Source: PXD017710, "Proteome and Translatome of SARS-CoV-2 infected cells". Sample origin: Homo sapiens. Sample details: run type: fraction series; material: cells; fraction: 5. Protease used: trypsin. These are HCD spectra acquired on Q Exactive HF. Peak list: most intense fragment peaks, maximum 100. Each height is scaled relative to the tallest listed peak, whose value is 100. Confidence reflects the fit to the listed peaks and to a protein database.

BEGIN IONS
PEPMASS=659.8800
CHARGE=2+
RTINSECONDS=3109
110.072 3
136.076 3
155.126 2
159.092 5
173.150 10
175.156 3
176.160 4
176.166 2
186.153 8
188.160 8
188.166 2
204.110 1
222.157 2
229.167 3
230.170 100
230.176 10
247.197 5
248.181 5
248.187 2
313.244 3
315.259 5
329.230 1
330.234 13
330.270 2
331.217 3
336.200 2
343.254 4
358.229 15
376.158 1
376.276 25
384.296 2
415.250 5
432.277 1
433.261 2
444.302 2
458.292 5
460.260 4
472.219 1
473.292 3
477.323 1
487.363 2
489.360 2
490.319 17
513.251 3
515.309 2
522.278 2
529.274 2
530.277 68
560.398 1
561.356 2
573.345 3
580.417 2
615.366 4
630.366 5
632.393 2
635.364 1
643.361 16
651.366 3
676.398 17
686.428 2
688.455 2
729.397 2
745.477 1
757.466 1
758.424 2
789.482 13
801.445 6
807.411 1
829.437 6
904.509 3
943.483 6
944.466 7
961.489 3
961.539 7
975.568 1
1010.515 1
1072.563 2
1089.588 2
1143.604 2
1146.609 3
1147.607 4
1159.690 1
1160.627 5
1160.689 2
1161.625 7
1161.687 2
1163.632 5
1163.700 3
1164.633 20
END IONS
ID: [TMT6plex]-QGDIWNK[TMT6plex] (confidence 99%)
Calculated monoisotopic mass: 1317.7447 Da
Mass error: +0.6 ppm
Explained intensity: 61%
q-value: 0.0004
From protein: Stalled ribosome sensor GCN1 (GCN1, Q92616)
Protein's organism: Homo sapiens
Stretches of unproven order: none
Interpreted peaks:
159.092	W immonium
230.170	tag ion
330.234	a1
358.229	b1
376.276	y1
415.250	b2
472.219	int(GDIW)
473.292	y2-NH3
490.319	y2
513.251	b3-NH3
530.277	b3
615.366	a4
643.361	b4
651.366	precursor-NH3++
676.398	y3
789.482	y4
801.445	a5
829.437	b5
904.509	y5
943.483	b6
961.539	y6
Apparently also in the isolation window: [TMT6plex]-ITADQALK[TMT6plex], charge 2, m/z 659.41; its peaks: b2 444.302, y2 489.360, y3 560.398, b4 630.366, y4 688.455, b5 758.424, y7 975.568